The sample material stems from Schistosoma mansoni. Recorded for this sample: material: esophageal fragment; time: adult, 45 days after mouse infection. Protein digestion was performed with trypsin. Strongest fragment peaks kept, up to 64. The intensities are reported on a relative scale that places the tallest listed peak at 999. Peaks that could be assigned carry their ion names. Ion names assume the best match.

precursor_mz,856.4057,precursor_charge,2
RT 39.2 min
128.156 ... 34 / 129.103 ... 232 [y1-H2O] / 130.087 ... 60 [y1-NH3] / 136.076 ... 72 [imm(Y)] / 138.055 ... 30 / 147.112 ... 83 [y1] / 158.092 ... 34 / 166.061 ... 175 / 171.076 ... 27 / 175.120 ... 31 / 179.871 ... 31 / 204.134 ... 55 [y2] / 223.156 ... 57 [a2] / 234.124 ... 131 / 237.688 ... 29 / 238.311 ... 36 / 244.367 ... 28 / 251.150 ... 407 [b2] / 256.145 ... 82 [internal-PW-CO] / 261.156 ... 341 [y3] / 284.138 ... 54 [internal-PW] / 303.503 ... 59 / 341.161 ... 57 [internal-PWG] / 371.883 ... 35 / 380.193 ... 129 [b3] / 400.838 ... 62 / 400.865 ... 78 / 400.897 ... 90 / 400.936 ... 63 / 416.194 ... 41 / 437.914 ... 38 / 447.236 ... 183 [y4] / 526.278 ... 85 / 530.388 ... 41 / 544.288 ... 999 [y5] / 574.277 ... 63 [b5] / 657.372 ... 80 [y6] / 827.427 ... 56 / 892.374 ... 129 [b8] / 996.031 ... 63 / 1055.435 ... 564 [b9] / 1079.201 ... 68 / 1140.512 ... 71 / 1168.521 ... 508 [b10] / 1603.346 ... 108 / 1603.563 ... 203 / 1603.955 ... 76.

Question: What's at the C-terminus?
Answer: K, lysine.

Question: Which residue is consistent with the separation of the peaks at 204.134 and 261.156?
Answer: It works out to 57.022, which fits glycine (G) (residue mass 57.021).

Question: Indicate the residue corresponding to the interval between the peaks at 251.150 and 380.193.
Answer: The gap is 129.043, which matches glutamate (E), residue mass 129.043.

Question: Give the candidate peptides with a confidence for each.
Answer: LHEGHSC(cam)AYLPWGGK
Chance of being right: 99%
Lower-ranked matches: none close

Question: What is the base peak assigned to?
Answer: The ion y5 gives the peak at m/z 544.288; it corresponds to the last 5 residues (PWGGK), charge 1+.